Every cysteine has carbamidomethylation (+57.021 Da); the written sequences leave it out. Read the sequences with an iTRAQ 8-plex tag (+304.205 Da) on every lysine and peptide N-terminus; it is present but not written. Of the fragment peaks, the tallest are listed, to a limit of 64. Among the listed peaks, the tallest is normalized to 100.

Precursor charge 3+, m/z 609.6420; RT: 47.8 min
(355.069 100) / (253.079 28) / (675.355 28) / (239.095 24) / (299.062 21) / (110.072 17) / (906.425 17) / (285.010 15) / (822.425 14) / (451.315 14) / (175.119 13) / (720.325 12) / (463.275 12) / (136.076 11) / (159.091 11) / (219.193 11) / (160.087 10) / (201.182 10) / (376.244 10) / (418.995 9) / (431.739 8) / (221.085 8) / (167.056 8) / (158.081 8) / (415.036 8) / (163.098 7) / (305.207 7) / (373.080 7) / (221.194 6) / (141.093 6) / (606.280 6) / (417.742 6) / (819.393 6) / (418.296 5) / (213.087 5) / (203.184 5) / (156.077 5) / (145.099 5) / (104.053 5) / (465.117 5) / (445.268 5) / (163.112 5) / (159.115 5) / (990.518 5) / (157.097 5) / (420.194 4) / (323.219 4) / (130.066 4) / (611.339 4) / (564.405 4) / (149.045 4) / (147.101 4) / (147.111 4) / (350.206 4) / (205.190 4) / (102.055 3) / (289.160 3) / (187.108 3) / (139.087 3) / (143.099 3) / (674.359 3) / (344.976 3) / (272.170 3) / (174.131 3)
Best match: ASPDFVSVNWMNR
Assignment confidence: high
Modified residues: only the fixed ones
Elemental formula: C74[13C]7H123N22[15N]O23S
Calculated mass: 1825.9088 Da
Explained intensity: 24%
Bonds covered: 10 of 12
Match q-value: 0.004
Protein: Venom dipeptidyl peptidase 4 (C7M84_015406, A0A3R7LWT5)
Protein positions: 370-382
Taxon: Penaeus vannamei
Annotated peaks:
(355.069 100) <?> / (253.079 28) <?> / (675.355 28) <b4> / (239.095 24) <?> / (299.062 21) <?> / (110.072 17) <?> / (906.425 17) <y7> / (285.010 15) <?> / (822.425 14) <b5> / (451.315 14) <?> / (175.119 13) <y1> / (720.325 12) <y5> / (463.275 12) <b2> / (136.076 11) <?> / (159.091 11) <imm(W)> / (219.193 11) <?> / (160.087 10) <?> / (201.182 10) <?> / (376.244 10) <b1> / (418.995 9) <?> / (431.739 8) <?> / (221.085 8) <?> / (167.056 8) <?> / (158.081 8) <?> / (415.036 8) <?> / (163.098 7) <?> / (305.207 7) <?> / (373.080 7) <?> / (221.194 6) <?> / (141.093 6) <?> / (606.280 6) <y4> / (417.742 6) <?> / (819.393 6) <y6> / (418.296 5) <?> / (213.087 5) <?> / (203.184 5) <?> / (156.077 5) <?> / (145.099 5) <?> / (104.053 5) <imm(M)> / (465.117 5) <?> / (445.268 5) <b2-H2O> / (163.112 5) <?> / (159.115 5) <?> / (990.518 5) <b7-H2O> / (157.097 5) <?> / (420.194 4) <?> / (323.219 4) <?> / (130.066 4) <?> / (611.339 4) <?> / (564.405 4) <?> / (149.045 4) <?> / (147.101 4) <?> / (147.111 4) <?> / (350.206 4) <?> / (205.190 4) <?> / (102.055 3) <?> / (289.160 3) <y2> / (187.108 3) <?> / (139.087 3) <?> / (143.099 3) <?> / (674.359 3) <?> / (344.976 3) <?> / (272.170 3) <?> / (174.131 3) <?>

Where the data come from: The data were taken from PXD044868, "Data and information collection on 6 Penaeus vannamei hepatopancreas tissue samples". This one is from Penaeus vannamei. The sample: material: hepatopancreas; treatment: white spot syndrome virus infection; time: 12 h post infection. Digested with trypsin. Recorded on Q Exactive HF.